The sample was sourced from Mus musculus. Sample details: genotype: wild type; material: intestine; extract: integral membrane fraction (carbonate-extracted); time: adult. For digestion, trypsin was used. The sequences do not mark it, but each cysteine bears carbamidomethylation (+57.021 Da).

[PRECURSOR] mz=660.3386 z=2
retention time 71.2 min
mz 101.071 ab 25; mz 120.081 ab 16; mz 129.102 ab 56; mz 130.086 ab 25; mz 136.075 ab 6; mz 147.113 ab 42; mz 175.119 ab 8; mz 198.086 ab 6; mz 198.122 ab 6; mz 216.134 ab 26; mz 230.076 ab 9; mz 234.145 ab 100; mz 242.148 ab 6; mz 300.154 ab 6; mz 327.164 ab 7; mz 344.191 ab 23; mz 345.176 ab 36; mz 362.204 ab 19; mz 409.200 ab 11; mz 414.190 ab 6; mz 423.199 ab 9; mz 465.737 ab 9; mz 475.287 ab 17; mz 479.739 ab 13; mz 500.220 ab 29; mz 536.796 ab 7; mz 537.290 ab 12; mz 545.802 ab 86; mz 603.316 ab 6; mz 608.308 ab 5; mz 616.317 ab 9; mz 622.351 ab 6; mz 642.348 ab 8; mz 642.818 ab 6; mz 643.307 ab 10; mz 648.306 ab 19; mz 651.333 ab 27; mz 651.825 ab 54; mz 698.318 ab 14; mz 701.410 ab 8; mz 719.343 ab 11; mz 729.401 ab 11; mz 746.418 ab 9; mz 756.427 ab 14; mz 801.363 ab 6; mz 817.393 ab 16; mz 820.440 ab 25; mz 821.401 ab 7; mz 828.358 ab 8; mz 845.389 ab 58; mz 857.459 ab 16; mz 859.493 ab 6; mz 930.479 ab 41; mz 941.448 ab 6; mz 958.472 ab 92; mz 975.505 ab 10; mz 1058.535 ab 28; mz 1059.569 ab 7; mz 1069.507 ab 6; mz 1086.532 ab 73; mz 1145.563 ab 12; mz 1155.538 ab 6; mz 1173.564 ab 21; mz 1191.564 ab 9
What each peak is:
- y1, 147.11
- y2, 234.15
- y3, 362.20
- y4, 475.29
- y5, 622.35
- y9 2+, 545.80
- y10 2+, 603.32
- b2, 230.08
- b4, 500.22
- b6, 698.32
- b7, 845.39
- b7 2+, 423.20
- b8, 958.47
- b8 2+, 479.74
- b9, 1086.53
- b10, 1173.56
- y1-H2O, 129.10
- y1-NH3, 130.09
- y2-H2O, 216.13
- y3-H2O, 344.19
- y3-NH3, 345.18
- y9-H2O 2+, 536.80
- y9-NH3 2+, 537.29
- b7-NH3, 828.36
- b7-H2O 2+, 414.19
- b8-NH3, 941.45
- b9-NH3, 1069.51
- a7, 817.39
- a8, 930.48
- a9, 1058.54
- a10, 1145.56
- p-H2O 2+, 651.33
- p-NH3 2+, 651.83
- internal LQ, 242.15
- immonium Q, 101.07
- immonium F, 120.08
Peptide call: NDNRPTFLQSK, 99%
Modified residues: none
Molecular formula: C56H90N18O19
Calculated mass: 1318.6630 Da
Error: -0.2 ppm
Bonds covered: 8 of 10
Organism: Mus musculus
Specificity: one end was not made by the enzyme
Residues whose order the peaks leave open: N3-R4, P5-T6